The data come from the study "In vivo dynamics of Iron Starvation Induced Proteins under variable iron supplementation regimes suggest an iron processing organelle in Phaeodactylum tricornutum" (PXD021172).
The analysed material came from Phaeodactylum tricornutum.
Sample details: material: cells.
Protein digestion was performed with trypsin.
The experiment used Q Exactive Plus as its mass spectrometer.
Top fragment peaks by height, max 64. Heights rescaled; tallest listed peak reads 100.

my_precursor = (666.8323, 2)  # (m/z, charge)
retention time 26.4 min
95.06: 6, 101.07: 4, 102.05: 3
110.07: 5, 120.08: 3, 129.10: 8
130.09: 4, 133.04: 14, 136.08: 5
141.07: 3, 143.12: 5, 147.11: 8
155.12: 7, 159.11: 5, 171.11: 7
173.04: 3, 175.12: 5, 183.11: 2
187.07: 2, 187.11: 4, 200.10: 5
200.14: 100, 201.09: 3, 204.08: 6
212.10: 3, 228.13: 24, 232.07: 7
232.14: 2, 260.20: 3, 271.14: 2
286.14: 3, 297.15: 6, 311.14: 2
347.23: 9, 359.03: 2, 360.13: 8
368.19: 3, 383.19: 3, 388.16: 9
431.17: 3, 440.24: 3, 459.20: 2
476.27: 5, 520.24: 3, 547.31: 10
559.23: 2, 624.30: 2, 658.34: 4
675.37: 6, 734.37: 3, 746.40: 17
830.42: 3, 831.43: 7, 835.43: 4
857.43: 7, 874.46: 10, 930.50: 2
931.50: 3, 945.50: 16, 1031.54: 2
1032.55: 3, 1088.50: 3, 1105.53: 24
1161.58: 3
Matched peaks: 147.11: y1, 260.20: y2, 347.23: y3, 476.27: y4, 547.31: y5, 675.37: y6, 746.40: y7, 874.46: y8, 945.50: y9, 1105.53: y10, 228.13: b2, 388.16: b3, 459.20: b4, 129.10: y1-H2O, 130.09: y1-NH3, 658.34: y6-NH3, 857.43: y8-NH3, 1088.50: y10-NH3, 200.14: a2, 200.10: internal AQ, 201.09: internal AE, 204.08: internal C(+57.02)A-CO, 232.07: internal C(+57.02)A, 271.14: internal AQA, 360.13: internal C(+57.02)AQ, 431.17: internal C(+57.02)AQA, 101.07: imm. Q, 102.05: imm. E, 133.04: imm. C(cam)
Interpretation: (+57.02)-GLC(+57.02)AQAQAESLK
Conf.: moderate
Other possibilities: none found
Measured neutral mass: 1331.650 Da